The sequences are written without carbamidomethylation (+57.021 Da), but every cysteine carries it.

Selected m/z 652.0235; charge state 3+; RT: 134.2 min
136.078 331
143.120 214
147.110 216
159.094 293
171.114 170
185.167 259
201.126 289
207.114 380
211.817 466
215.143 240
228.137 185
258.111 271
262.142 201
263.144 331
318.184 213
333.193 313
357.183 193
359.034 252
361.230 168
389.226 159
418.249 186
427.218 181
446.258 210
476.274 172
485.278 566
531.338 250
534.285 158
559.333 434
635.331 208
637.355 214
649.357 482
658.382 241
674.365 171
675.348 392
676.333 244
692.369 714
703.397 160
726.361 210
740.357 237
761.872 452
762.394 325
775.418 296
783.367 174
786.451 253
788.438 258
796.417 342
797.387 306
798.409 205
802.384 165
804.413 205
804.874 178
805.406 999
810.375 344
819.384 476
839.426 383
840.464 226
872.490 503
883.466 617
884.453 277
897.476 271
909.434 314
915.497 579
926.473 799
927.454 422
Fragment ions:
mz,ion
926.473,y8
692.369,y6
883.466,y16-H2O^2+
915.497,b9
559.333,b6
675.348,y6-NH3
839.426,y7
909.434,y8-NH3
897.476,b9-H2O
786.451,b8
658.382,b7
147.110,y1
143.120,a2
318.184,b3
635.331,y5
262.142,y2
171.114,b2
389.226,b4
534.285,y4
Proposed peptide: LGFAGLVQEISFGTTK[+43.0058]DK, 0.90
Formula: C88H140N22O28 | Theoretical neutral mass: 1953.0207 Da | Matched intensity: 33% | Bond coverage: 14 of 17 | Species: Homo sapiens | Order taken from the database: L1-G2, G5-L6, T15-K16

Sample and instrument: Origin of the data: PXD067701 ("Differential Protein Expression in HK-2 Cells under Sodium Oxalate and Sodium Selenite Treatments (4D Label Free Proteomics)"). Sample origin: Homo sapiens. The sample: strain: HK-2; material: cells. Enzymatic digestion was performed using trypsin. MS2 spectra: HCD, acquired on Q Exactive.